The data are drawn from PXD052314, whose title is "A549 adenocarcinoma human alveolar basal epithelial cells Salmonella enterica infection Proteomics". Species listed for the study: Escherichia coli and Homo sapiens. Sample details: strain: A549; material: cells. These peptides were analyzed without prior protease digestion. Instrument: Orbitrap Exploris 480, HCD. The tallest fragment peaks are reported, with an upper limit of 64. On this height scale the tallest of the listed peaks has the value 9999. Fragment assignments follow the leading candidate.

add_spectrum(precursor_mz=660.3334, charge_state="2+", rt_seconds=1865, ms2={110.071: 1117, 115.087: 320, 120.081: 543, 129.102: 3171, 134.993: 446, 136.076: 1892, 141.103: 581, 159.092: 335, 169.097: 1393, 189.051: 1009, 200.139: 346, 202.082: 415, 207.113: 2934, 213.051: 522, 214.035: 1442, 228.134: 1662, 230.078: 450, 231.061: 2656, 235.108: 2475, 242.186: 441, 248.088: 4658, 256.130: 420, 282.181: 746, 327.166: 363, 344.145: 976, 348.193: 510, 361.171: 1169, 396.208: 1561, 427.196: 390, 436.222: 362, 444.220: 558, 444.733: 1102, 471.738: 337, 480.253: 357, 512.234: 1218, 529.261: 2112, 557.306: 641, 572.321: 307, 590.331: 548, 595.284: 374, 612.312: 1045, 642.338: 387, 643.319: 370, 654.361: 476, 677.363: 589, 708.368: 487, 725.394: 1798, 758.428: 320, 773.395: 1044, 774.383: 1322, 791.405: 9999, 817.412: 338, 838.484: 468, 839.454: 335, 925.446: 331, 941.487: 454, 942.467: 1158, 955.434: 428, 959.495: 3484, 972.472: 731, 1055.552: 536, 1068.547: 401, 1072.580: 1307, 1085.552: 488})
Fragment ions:
248.088 y2 +ND
361.171 y3 +L
529.261 y5 +PA
972.472 y9
1085.552 y10 +I
235.108 b2 +AY
348.193 b3 +I
590.331 b5 +KN
677.363 b6 +S
791.405 b7 +N
396.208 b7++
444.733 b8++ +P
959.495 b9 +A
480.253 b9++
1072.580 b10 +L
230.078 y2-H2O
231.061 y2-NH3
344.145 y3-NH3
512.234 y5-NH3
572.321 b5-H2O
773.395 b7-H2O
774.383 b7-NH3
436.222 b8-NH3++
941.487 b9-H2O
942.467 b9-NH3
471.738 b9-NH3++
1055.552 b10-NH3
207.113 a2
141.103 internal-PA-CO
169.097 internal-PA
200.139 internal-LN-CO
202.082 internal-NS
228.134 internal-LN
242.186 internal-IK
282.181 internal-PAL
444.220 internal-KNSN
136.076 Imm-Y
Rank 1: AYIKNSNPALND
Confidence: high
Elemental formula: C57H90N16O20 | Error: +0.4 ppm | Intensity explained: 74% | Backbone bonds with an ion: 8 of 11 | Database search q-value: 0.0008 | Protein: Chloride intracellular channel protein 1 (CLIC1, O00299) | Taxon: Homo sapiens | Observed mass: 1318.652 Da